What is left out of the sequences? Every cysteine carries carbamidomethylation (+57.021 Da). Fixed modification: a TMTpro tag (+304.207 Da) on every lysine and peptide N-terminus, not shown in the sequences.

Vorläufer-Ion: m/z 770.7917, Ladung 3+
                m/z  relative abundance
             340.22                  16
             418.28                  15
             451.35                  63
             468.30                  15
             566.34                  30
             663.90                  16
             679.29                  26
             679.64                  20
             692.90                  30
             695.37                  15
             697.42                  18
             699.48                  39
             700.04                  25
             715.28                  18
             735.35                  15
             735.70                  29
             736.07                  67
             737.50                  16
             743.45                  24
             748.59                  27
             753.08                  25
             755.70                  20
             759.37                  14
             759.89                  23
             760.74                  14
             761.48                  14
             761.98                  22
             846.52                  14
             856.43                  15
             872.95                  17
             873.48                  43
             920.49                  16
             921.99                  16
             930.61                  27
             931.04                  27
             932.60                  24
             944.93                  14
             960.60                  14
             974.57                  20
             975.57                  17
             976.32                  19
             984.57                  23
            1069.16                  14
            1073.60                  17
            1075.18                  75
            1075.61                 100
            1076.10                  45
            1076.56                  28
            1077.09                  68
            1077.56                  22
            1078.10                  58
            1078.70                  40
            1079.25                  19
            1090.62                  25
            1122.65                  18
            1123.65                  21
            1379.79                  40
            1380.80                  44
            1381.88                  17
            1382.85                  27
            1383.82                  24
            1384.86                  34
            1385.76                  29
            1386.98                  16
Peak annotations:
mz,ion
451.35,y1+
679.29,y3+
340.22,y3++
984.57,y6+
663.90,b6++
699.48,b7++
873.48,b10++
930.61,b11++
566.34,y2+ or y7++
Peptide: TLNNKFASFIDK - 0.90
Modifications: only the fixed ones
Calculated monoisotopic mass: 2309.3565 Da
Precursor mass error: -1.4 ppm
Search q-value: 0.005
Precursor neutral mass: 2309.353 Da

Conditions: Sample from Homo sapiens. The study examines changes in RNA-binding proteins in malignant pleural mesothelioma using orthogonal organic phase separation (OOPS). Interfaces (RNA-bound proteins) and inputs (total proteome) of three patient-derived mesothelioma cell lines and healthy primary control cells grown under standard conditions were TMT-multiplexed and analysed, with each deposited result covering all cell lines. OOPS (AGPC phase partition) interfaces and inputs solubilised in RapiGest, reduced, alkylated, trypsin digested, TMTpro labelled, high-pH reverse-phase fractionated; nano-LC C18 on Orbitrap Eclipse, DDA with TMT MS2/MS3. Digest: trypsin. The peptide ions were fragmented by CID. Fragment masses are of low resolution, good to about 0.5 m/z.